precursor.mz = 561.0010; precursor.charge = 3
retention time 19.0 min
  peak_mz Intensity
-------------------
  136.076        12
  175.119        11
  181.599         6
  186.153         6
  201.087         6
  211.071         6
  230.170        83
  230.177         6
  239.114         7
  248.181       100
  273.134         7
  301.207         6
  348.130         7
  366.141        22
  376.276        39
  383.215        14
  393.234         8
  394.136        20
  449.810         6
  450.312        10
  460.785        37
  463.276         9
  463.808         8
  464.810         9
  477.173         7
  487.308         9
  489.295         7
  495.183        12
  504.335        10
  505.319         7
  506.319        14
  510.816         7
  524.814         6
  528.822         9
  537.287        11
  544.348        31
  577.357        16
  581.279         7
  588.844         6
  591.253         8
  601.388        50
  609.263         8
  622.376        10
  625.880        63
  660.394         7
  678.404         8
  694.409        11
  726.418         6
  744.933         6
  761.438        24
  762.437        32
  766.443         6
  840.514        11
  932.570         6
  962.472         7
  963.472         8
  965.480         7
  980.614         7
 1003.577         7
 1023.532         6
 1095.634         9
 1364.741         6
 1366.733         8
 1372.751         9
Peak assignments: y1 376.276 | y2 505.319 | y5 761.438 | y7 1023.532 | b1 301.207 | b4 2+ 460.785 | b5 2+ 489.295 | b6 2+ 524.814 | b7 2+ 588.844 | y2-H2O 487.308 | whole tag 230.170
Match: [TMT6plex]-AK[TMT6plex]FDGAQEK[TMT6plex]
How sure: secure, 99%
Elemental formula: C67[13C]12H128N15[15N]3O21
Precursor error: -0.2 ppm
Backbone bonds with an ion: 7 of 8
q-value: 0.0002
Measured neutral mass: 1679.981 Da

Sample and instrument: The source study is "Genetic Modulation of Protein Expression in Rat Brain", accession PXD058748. Origin (species): Rattus norvegicus. Sample details: material: whole brain. Protease used: trypsin. The spectra come from Orbitrap Fusion, and fragmentation was by HCD.